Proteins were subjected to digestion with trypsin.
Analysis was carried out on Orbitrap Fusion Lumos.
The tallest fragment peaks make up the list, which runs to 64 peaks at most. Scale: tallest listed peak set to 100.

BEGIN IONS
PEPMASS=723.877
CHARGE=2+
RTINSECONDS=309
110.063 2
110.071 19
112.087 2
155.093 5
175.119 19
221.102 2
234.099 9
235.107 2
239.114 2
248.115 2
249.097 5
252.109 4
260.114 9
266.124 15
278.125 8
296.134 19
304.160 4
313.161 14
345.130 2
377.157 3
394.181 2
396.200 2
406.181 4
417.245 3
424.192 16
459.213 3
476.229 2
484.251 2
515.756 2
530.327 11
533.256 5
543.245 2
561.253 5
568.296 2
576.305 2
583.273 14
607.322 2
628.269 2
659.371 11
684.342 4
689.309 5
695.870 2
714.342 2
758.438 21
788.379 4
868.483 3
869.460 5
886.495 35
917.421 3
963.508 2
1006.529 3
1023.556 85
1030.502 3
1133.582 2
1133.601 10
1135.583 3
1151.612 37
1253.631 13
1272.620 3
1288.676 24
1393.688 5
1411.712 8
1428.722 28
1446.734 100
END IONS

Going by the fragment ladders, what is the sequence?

The uncharged mass of the precursor at m/z 723.877 (2+) is 1445.739 Da.

The y ladder begins at 19.018 (water plus a proton) and is read from the C-terminus:
y1 175.119: +156.101 = R
y2 304.160: +129.041 = E
y3 417.245: +113.085 = L/I
y4 530.327: +113.082 = L/I
y5 659.371: +129.044 = E
y6 758.438: +99.067 = V
y7 886.495: +128.057 = Q
y8 1023.556: +137.061 = H
y9 1151.612: +128.056 = Q
y10 1288.676: +137.064 = H
Intact peptide (MH+) less the final y ion: 158.07 = a gap that could be A + S, or G + T

The b-ion series, read from the N-terminus, with a start of 1.007 (one proton):
b ion 296.134: +295.127 = residues left unassigned
b ion 424.192: +128.058 = Q
b ion 561.253: +137.061 = H
b ion 689.309: +128.056 = Q
b ion 788.379: +99.070 = V
b ion 917.421: +129.042 = E
b ion 1030.502: +113.081 = L/I
b ion 1272.620: +242.118 = a gap that could be E + L/I, or K + N, or N + Q
From the end of the b ladder to the whole peptide (MH+, less water): 156.12 = R

What the steps support is {158.07}HQHQVELLER; they leave the rest open. L = Leu or Ile.

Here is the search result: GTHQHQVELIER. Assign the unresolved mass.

158.07 Da is GT, whose residues add up to 158.069.
Calculated mass 1445.738 Da; observed 1445.739 Da.

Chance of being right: 99%
Interpreted peaks:
m/z 175.119: y1
m/z 304.160: y2
m/z 417.245: y3
m/z 530.327: y4
m/z 659.371: y5
m/z 758.438: y6
m/z 886.495: y7
m/z 1023.556: y8
m/z 1151.612: y9
m/z 576.305: y9++
m/z 1288.676: y10
m/z 296.134: b3
m/z 424.192: b4
m/z 561.253: b5
m/z 689.309: b6
m/z 788.379: b7
m/z 917.421: b8
m/z 459.213: b8++
m/z 1030.502: b9
m/z 515.756: b9++
m/z 1272.620: b11
m/z 868.483: y7-H2O
m/z 1006.529: y8-NH3
m/z 1133.601: y9-H2O
m/z 278.125: b3-H2O
m/z 406.181: b4-H2O
m/z 543.245: b5-H2O
m/z 396.200: a4
m/z 533.256: a5
m/z 1446.734: parent
m/z 221.102: int(TH-H2O)
m/z 239.114: int(TH)
m/z 266.124: int(HQ)
m/z 394.181: int(QHQ)
m/z 110.071: imm H
m/z 112.087: imm R-NH3